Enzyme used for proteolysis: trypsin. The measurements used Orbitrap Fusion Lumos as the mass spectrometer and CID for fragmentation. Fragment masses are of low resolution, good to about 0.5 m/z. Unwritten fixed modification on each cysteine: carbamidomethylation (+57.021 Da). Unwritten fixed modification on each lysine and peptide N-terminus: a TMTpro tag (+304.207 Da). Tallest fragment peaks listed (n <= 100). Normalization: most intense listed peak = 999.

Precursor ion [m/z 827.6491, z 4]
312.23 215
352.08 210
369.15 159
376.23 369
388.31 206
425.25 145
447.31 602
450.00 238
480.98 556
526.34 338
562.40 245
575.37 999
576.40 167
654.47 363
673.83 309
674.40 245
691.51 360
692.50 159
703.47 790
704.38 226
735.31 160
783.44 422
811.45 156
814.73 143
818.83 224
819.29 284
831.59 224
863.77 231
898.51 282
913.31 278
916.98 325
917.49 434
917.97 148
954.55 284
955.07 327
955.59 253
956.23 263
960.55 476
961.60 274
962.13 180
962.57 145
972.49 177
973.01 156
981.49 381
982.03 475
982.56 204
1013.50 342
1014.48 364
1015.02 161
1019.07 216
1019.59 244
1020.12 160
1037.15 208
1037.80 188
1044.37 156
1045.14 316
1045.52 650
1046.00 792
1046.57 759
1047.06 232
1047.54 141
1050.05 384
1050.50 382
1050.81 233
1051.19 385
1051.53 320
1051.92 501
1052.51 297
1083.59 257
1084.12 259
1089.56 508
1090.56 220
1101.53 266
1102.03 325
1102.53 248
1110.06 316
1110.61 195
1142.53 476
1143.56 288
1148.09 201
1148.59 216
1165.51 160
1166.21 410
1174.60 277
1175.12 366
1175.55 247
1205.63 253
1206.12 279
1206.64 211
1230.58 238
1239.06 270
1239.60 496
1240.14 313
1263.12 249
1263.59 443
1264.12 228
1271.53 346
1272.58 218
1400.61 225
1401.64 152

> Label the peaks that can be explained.
* 312.23 = y2
* 425.25 = y3
* 526.34 = y4
* 654.47 = y5
* 783.44 = y6
* 898.51 = y7
* 1013.50 = y8
* 1142.53 = y9
* 1271.53 = y10
* 1400.61 = y11
* 916.98 = y12++
* 981.49 = y13++
* 1046.00 = y14++
* 1110.06 = y15++
* 1174.60 = y16++
* 1239.06 = y17++
* 376.23 = b1
* 447.31 = b2
* 575.37 = b3
* 703.47 = b4
* 831.59 = b5
* 960.55 = b6
* 1089.56 = b7
* 1019.07 = b12++
* 1083.59 = b13++
* 1148.09 = b14++
* 1205.63 = b15++
* 1263.59 = b16++
* 954.55 = b11++ or y20+++
* 576.40 = b3 isotope
* 704.38 = b4 isotope
* 961.60 = b6 isotope
* 1090.56 = b7 isotope
* 1143.56 = y9 isotope
* 1272.58 = y10 isotope
* 1401.64 = y11 isotope

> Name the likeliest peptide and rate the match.
AAQQQEEQEEKEEEDDEQTLHR (confidence 99%)

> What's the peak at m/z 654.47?
The peak at m/z 654.47 belongs to y5, i.e. the last 5 residues (QTLHR), charge 1+.